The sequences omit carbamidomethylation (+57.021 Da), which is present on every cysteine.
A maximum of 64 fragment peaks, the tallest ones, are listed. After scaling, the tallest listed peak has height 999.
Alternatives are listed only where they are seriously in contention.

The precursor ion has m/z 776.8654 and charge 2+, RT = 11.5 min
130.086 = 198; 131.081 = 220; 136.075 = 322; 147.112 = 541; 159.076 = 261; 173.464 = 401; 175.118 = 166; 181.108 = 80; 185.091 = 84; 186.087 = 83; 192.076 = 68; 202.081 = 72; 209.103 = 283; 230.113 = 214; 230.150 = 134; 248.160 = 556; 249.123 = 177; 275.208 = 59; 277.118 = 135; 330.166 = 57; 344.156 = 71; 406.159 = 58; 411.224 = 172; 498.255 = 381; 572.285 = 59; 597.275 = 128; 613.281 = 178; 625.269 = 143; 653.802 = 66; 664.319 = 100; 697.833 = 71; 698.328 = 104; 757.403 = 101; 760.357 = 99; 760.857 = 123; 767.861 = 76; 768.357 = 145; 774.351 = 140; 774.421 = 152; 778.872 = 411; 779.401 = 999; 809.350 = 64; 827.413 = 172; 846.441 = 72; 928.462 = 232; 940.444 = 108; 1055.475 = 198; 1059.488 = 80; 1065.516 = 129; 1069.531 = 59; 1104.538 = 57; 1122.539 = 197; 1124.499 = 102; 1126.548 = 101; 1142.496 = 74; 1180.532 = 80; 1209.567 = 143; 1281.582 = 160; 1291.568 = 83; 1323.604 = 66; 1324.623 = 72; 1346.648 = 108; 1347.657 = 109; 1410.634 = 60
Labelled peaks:
147.112	y1+
248.160	y2+
411.224	y3+
498.255	y4+
613.281	y5+
827.413	y7+
928.462	y8+
1065.516	y9+
1122.539	y10+
1209.567	y11+
1323.604	y12+
697.833	y13++
159.076	b2+
230.113	b3+
344.156	b4+
625.269	b7+
940.444	b10+
1055.475	b11+
1142.496	b12+
130.086	y1-NH3+
230.150	y2-H2O+
1104.538	y10-H2O+
653.802	y12-NH3++
809.350	b9-H2O+
1124.499	b12-H2O+
131.081	a2+
597.275	a7+
767.861	precursor-H2O++
768.357	precursor-NH3++
186.087	int AN
202.081	int NS
330.166	int TID
136.075	immonium Y
Candidate: SAANSGHTTIDSYTK
Certainty: secure, 99%
Modified residues: none
Mass error: -0.2 ppm
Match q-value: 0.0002
Neutral mass: 1551.716 Da
Residues whose order the peaks leave open: S1-A2, T9-I10

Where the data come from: Proteolytic enzyme: trypsin. Fragment spectra were generated by HCD and measured on Orbitrap Fusion.